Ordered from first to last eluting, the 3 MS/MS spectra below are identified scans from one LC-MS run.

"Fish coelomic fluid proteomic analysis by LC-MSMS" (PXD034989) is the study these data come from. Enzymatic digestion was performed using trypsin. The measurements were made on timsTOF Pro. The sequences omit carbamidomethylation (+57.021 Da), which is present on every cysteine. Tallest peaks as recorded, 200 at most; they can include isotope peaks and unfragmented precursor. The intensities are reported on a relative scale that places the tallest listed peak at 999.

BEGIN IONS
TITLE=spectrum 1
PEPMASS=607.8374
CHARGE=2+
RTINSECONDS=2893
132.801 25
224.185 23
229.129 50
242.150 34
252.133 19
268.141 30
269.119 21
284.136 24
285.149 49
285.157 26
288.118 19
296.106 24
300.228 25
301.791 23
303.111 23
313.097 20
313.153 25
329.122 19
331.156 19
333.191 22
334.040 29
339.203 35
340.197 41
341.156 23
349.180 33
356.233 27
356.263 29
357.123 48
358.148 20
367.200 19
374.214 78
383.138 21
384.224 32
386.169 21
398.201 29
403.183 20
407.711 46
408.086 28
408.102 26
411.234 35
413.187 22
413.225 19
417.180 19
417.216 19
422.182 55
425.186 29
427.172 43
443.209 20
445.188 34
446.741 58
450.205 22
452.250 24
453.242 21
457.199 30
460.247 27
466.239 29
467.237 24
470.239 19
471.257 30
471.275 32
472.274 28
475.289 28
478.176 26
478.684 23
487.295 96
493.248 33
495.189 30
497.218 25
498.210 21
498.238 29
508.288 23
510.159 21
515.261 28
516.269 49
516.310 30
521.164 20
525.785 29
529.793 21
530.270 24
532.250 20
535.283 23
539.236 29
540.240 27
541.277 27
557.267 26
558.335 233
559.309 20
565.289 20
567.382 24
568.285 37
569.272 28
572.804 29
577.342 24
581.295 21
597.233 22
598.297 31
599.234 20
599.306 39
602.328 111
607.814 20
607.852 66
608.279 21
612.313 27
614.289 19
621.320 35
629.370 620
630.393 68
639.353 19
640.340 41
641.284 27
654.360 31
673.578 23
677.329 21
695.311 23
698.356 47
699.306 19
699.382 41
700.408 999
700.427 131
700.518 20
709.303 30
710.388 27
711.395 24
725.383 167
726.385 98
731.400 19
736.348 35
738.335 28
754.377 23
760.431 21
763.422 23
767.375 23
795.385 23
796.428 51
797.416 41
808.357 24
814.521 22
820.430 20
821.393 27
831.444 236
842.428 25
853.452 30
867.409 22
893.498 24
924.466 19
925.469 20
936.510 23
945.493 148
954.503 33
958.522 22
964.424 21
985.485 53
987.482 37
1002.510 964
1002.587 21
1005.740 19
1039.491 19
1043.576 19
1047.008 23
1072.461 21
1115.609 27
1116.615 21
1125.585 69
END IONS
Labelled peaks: 229.129 = y2-NH3; 242.150 = internal AIG; 285.157 = internal IGN; 303.111 = internal GNM; 367.200 = b4-NH3; 374.214 = y4; 384.224 = b4; 407.711 = y9-NH3^2; 487.295 = y5; 493.248 = y11-NH3^2; 498.238 = b5-NH3; 515.261 = b5; 558.335 = y6; 568.285 = b6-H2O; 569.272 = b6-NH3; 629.370 = y7; 700.408 = y8; 831.444 = y9; 945.493 = y10; 985.485 = y11-NH3; 1002.510 = y11; 1115.609 = y12; 1116.615 = y12+i
Possible identities:
  VIGNMAAAIGAAR (99%)
PTMs: none | Formula: C51H91N17O15S

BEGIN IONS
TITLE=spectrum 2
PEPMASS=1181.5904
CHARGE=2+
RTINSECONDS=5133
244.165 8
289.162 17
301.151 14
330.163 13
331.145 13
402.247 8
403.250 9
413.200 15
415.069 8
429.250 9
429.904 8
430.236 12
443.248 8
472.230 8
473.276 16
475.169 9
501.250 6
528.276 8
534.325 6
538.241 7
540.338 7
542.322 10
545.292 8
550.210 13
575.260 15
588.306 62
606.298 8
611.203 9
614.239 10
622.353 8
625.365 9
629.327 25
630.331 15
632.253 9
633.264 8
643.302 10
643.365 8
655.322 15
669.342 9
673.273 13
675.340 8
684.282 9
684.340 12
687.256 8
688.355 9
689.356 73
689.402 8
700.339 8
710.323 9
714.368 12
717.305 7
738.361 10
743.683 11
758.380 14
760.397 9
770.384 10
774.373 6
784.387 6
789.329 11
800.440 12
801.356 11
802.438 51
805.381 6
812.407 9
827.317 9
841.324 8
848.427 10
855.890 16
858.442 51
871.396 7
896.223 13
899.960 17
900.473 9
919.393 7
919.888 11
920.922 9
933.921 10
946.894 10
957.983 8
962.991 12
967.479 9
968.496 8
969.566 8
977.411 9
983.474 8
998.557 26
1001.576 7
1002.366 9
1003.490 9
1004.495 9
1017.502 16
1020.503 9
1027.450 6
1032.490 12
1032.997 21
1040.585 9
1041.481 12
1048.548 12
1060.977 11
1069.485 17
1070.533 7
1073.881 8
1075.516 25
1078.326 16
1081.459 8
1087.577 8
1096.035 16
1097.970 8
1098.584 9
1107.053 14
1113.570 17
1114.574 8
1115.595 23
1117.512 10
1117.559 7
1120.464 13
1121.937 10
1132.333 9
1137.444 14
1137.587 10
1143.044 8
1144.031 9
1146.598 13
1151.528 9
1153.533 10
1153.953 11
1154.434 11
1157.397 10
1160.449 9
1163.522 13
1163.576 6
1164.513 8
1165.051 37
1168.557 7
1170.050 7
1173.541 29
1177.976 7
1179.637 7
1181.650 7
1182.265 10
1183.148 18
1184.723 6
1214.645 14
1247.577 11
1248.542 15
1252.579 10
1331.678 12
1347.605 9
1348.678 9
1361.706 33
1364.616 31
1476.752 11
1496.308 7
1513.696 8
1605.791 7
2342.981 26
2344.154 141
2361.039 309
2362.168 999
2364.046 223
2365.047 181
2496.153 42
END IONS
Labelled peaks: 289.162 = y2; 402.247 = y3; 473.276 = y4; 542.322 = b5; 588.306 = y5; 625.365 = b6-H2O; 643.365 = b6; 689.356 = y6; 758.380 = b7; 802.438 = y7; 967.479 = y17^2; 983.474 = b9-H2O; 998.557 = y9; 1075.516 = y19^2; 1113.570 = y10; 1114.574 = y10+i; 1214.645 = y11; 1347.605 = b12-NH3; 1361.706 = y12; 1364.616 = b12; 1476.752 = y13; 2362.168 = parent
Possible identities:
  LVSELTDQDFTDPVLTDALNR (90%)
PTMs: none | Formula: C102H164N26O38

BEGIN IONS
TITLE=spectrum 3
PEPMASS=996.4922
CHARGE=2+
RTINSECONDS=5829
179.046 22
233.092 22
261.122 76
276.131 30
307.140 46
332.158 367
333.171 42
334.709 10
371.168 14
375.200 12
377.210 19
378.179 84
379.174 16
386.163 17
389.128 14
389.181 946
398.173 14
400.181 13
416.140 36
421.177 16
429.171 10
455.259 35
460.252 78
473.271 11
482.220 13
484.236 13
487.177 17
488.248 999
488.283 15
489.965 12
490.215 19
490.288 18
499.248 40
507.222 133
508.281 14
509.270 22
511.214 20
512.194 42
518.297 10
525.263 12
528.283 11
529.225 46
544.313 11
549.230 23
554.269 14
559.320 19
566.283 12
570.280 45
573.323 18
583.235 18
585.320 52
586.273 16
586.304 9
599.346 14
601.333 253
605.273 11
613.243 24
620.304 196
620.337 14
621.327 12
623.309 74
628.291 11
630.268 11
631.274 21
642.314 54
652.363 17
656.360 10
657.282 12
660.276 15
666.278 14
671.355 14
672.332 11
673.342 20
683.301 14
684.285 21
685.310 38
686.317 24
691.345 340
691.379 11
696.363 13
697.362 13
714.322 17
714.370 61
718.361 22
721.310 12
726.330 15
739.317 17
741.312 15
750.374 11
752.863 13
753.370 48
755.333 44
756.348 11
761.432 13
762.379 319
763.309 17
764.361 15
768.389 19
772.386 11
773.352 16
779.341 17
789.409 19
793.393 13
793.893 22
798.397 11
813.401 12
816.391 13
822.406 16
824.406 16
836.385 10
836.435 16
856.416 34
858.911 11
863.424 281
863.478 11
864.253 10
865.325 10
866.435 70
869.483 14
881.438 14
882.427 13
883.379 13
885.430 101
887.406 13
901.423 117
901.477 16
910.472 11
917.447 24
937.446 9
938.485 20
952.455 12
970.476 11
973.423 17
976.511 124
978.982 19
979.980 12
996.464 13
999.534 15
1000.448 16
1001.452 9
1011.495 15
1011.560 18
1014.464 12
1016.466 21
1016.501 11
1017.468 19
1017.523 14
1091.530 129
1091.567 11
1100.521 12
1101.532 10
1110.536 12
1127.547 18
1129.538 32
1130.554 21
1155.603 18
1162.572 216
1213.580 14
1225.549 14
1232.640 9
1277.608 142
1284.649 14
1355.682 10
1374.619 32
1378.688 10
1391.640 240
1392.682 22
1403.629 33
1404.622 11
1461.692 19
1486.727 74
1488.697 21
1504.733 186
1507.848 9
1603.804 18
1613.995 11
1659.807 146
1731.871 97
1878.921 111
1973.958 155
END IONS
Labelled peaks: 261.122 = b2; 307.140 = y2; 332.158 = b3; 371.168 = b4-H2O; 375.200 = internal FAGV; 378.179 = y3; 389.181 = b4; 416.140 = internal NDAD; 460.252 = a5; 488.248 = b5; 507.222 = y4; 601.333 = b6; 620.304 = y5; 673.342 = y6-H2O; 691.345 = y6; 697.362 = b7-H2O; 752.863 = y14^2; 762.379 = y7; 793.393 = y15-H2O^2; 793.893 = y15-NH3^2; 822.406 = y16-NH3^2; 863.424 = y8; 866.435 = y17^2; 976.511 = y9; 1016.466 = b10; 1017.468 = b10+i; 1091.530 = y10; 1129.538 = b11; 1162.572 = y11; 1213.580 = b12-NH3; 1277.608 = y12; 1374.619 = y13-NH3; 1391.640 = y13; 1486.727 = y14-H2O; 1504.733 = y14; 1603.804 = y15; 1731.871 = y17; 1878.921 = y18
Possible identities:
  (+42.01)-AFAGVLNDADITAALEACK (99%)
PTMs: acetylation on the N-terminus | Formula: C86H138N22O30S